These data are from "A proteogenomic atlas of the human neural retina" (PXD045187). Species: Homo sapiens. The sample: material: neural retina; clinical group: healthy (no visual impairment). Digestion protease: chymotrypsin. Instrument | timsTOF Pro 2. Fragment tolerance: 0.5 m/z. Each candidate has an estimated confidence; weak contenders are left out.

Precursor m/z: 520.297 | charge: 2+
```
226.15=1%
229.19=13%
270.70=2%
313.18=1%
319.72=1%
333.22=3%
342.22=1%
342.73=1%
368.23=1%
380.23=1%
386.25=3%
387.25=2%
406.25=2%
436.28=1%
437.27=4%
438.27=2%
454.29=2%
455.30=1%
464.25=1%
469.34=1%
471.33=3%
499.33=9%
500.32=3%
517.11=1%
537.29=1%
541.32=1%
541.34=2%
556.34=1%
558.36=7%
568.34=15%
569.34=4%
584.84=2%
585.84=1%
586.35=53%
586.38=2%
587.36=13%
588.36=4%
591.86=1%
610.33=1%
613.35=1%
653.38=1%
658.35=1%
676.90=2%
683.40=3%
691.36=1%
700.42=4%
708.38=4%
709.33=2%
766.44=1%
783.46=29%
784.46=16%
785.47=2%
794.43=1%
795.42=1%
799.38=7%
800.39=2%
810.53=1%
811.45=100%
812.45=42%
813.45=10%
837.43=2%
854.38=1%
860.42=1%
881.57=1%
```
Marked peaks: 811.45: b8; 586.35: b6; 812.45: y8; 783.46: a8; 568.34: b6-H2O; 229.19: y2; 813.45: y8+i; 499.33: b5; 558.36: a6; 437.27: y4-NH3; 471.33: a5; 386.25: b4; 683.40: b7; 500.32: b5+i; 454.29: y4; 406.25: b8(2+)
Top candidate: RAGTLSPQPL
Assignment confidence: confident, 99%
Modifications: none
Intensity explained: 72%
Bonds covered: 6 of 9
Protein match: Purkinje cell protein 2 homolog (PCP2, Q8IVA1)
Residues: 103-112
Protein's organism: Homo sapiens
Cleavage: one end was not made by the enzyme
Stretches of unproven order: R1-A2, G3-T4, P9-L10